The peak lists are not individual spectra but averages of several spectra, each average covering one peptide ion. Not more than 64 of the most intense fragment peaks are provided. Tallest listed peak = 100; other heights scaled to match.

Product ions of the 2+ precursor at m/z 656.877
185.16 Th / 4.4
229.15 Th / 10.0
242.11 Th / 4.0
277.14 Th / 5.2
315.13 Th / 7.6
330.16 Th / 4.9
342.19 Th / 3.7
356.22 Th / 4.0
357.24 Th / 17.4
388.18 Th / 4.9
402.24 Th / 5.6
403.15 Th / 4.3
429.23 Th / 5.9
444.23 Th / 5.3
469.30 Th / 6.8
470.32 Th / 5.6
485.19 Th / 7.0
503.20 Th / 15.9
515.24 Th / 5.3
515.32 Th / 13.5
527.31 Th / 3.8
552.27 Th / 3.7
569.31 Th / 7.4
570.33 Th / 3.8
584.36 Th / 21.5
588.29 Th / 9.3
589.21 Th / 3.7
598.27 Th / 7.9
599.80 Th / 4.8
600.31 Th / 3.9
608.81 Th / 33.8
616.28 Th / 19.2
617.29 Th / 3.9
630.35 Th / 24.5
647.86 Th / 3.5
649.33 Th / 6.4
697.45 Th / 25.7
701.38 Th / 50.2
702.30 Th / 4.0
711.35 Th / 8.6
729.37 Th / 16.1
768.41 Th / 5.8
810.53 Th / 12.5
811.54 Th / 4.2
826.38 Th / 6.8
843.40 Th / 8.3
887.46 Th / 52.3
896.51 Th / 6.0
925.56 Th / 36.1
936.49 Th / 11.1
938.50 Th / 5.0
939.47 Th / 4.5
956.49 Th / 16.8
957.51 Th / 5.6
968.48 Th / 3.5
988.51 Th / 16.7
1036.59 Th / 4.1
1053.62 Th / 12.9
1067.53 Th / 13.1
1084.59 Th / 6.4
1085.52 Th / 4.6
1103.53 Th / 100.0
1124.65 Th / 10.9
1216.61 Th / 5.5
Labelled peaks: 229.15 = y2 | 357.24 = y3 | 470.32 = y4 | 584.36 = y5 | 697.45 = y6 | 810.53 = y7 | 925.56 = y8 | 1053.62 = y9 | 527.31 = y9++ | 1124.65 = y10 | 388.18 = b4 | 503.20 = b5 | 616.28 = b6 | 729.37 = b7 | 843.40 = b8 | 956.49 = b9 | 1084.59 = b10 | 1036.59 = y9-NH3 | 242.11 = b3-H2O | 485.19 = b5-H2O | 598.27 = b6-H2O | 711.35 = b7-H2O | 826.38 = b8-NH3 | 939.47 = b9-NH3 | 588.29 = a6 | 647.86 = p-H2O++ | 315.13 = AQD internal | 342.19 = DII internal | 356.22 = NLK internal | 469.30 = INLK internal | 617.29 = b6 M+1 | 811.54 = y7 M+1
Rank 1: TSAQDIINLKPL (99%)
PTMs: none; Elemental formula: C58H101N15O19; Monoisotopic mass: 1311.7398 Da; Order taken from the database: T1-S2, P11-L12

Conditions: The sample comes from Zea mays. Peptide fragmentation: CID.